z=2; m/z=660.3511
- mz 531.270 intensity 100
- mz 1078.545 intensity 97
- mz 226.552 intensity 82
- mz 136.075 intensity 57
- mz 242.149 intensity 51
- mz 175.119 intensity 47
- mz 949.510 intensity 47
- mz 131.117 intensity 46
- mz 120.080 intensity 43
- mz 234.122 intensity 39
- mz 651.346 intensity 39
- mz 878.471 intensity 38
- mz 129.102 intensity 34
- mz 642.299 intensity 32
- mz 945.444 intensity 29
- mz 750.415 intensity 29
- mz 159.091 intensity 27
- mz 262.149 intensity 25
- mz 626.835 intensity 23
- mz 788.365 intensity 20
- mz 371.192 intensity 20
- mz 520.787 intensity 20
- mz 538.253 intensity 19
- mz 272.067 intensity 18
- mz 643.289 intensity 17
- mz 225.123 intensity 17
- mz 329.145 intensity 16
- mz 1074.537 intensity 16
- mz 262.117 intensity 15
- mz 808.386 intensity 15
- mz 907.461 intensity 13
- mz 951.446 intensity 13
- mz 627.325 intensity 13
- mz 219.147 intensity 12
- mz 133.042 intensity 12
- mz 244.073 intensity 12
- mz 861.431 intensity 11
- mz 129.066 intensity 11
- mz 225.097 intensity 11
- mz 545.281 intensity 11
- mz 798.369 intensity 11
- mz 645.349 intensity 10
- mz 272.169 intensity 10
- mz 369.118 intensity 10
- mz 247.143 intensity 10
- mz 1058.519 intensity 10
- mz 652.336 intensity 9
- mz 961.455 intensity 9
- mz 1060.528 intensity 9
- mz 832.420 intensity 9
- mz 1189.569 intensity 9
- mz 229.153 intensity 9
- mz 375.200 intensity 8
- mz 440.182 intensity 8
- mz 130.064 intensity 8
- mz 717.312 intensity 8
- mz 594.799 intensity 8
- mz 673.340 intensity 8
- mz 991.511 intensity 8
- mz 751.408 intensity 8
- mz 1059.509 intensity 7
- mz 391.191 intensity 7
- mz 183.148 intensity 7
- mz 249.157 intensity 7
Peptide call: LQEAQVIFESR (99%)
PTMs: none | Calculated mass: 1318.6881 Da | Precursor mass error: -0.4 ppm | Share of listed intensity explained: 45% | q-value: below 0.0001 | Source protein: S-layer protein (Ferpe_1923, H9UEM9) | Residues: 201-211 | Species: Fervidobacterium pennivorans | Specificity: one end was not made by the enzyme | Order not fixed by the main ion series: L1-Q2
Fragment ions: 175.119 y1, 262.149 y2, 391.191 y3, 538.253 y4, 651.346 y5, 750.415 y6, 878.471 y7, 949.510 y8, 1078.545 y9, 242.149 b2, 371.192 b3, 1060.528 y9-H2O, 531.270 y9-NH3 2+, 1189.569 y10-NH3, 594.799 y10-H2O 2+, 225.123 b2-NH3, 652.336 b6-NH3, 329.145 QEA internal, 120.080 immonium F

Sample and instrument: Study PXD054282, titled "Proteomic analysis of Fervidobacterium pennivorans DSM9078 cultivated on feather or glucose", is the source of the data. Taxonomy: Fervidobacterium pennivorans DSM 9078. Sample details: strain: DSM 9078; genome: CP003260. Cleaved with trypsin. Analysis was carried out on Orbitrap Exploris 480.